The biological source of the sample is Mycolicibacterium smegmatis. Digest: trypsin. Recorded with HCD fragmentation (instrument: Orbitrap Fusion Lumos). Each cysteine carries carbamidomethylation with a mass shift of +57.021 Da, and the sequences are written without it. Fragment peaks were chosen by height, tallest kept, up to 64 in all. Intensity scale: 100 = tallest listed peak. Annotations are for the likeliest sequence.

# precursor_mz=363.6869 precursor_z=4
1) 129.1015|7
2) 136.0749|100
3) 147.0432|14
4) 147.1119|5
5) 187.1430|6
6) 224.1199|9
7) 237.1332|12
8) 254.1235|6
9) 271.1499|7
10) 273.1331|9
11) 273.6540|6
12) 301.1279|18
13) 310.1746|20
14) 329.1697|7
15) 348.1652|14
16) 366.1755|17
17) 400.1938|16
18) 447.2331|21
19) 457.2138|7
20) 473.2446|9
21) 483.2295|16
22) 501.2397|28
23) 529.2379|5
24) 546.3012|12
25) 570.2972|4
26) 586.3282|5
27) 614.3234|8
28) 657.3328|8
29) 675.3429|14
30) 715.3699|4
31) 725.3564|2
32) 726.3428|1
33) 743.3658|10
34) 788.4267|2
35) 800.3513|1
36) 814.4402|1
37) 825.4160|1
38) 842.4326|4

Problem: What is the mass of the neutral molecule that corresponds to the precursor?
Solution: 1450.718 Da, which is the difference m/z − 1.00728 multiplied by 4.

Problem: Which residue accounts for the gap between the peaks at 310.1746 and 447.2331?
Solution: Observed 137.0585, residue mass 137.0589, matched to histidine (H).

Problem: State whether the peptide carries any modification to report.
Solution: Nope.

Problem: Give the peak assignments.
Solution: 129.1015 -> y1-H2O+ | 136.0749 -> Y immonium | 147.1119 -> y1+ | 224.1199 -> y3++ | 237.1332 -> int(VH) | 271.1499 -> int(NR) | 273.1331 -> int(HY-CO) | 273.6540 -> y4++ | 301.1279 -> int(HY) | 310.1746 -> y2+ | 329.1697 -> y5-H2O++ | 348.1652 -> int(EVH-H2O) | 366.1755 -> int(EVH) | 400.1938 -> int(NRE) | 447.2331 -> y3+ | 501.2397 -> int(NRET) | 529.2379 -> int(EVHY) | 546.3012 -> y4+ | 657.3328 -> y5-H2O+ | 675.3429 -> y5+ | 788.4267 -> y6+

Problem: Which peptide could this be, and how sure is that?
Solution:
1) YNRETLEVHYK, secure

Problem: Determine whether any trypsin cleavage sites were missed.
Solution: The missed-cleavage count is 1, with no cut after R3.

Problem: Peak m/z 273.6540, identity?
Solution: That's y4++ at m/z 273.6540, in other words the last 4 residues (VHYK), charge 2+.

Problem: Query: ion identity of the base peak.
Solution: m/z 136.0749 corresponds to Y immonium, i.e. the immonium ion of tyrosine.